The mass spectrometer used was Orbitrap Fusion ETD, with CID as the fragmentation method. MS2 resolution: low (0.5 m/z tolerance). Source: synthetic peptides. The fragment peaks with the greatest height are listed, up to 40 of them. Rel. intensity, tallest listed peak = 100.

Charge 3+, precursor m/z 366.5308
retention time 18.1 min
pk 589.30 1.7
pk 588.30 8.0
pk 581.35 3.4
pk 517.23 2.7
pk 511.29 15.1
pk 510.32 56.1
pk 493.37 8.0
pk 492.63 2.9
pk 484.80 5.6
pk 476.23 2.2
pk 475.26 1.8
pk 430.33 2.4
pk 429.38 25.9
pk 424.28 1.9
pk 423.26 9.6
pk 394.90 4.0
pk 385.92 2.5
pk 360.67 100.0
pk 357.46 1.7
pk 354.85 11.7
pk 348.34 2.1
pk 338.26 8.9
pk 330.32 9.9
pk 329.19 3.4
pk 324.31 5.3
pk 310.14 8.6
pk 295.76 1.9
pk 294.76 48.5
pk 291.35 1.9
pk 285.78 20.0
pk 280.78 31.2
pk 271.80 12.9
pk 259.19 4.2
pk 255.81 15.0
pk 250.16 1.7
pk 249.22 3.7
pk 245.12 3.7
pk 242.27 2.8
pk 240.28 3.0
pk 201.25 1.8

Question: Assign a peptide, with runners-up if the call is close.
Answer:
1) LRC[+57.0215]SASLYK	almost certain, 99%

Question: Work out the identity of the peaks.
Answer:
242.27 → a2+
255.81 → y4++
259.19 → b4++
285.78 → b5-H2O++
294.76 → b5++
310.14 → y2+
338.26 → b6++
360.67 → parent-H2O+++
394.90 → b7++
423.26 → y3+
424.28 → y3+ isotope
476.23 → b8++
510.32 → y4+
511.29 → y4+ isotope
517.23 → b4+
581.35 → y5+
588.30 → b5+
589.30 → b5+ isotope